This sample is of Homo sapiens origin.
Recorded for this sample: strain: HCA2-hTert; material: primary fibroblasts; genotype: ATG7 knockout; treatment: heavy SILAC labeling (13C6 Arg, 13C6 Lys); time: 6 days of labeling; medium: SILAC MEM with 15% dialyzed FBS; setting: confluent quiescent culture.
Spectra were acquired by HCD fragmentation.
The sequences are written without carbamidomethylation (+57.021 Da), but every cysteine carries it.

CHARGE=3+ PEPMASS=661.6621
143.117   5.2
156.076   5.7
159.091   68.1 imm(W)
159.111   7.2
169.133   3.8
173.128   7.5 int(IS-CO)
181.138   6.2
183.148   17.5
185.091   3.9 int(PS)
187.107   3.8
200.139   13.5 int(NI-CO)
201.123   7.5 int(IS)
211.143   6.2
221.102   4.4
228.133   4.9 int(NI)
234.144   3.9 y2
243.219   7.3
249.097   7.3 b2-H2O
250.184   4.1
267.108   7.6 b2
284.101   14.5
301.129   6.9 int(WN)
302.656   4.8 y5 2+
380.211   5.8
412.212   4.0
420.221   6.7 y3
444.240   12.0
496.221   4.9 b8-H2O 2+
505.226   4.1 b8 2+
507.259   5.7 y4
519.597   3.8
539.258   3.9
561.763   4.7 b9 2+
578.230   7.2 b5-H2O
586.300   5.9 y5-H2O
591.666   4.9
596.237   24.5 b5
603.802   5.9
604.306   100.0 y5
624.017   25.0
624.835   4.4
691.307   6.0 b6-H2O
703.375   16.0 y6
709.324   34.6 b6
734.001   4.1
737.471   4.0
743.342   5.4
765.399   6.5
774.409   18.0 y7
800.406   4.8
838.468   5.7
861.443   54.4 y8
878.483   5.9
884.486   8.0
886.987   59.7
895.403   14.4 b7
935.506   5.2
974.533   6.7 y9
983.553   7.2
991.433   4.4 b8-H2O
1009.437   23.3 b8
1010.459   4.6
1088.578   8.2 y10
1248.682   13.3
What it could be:
* EHSNQLWNISAVPSWSK (prob. 0.99)
Modified residues: none
Calculated mass: 1981.9646 Da
Precursor error: -0.1 ppm
Protein's organism: Homo sapiens
Measured neutral mass: 1981.964 Da
Residues whose order the peaks leave open: E1-H2, S3-Q5, S16-K17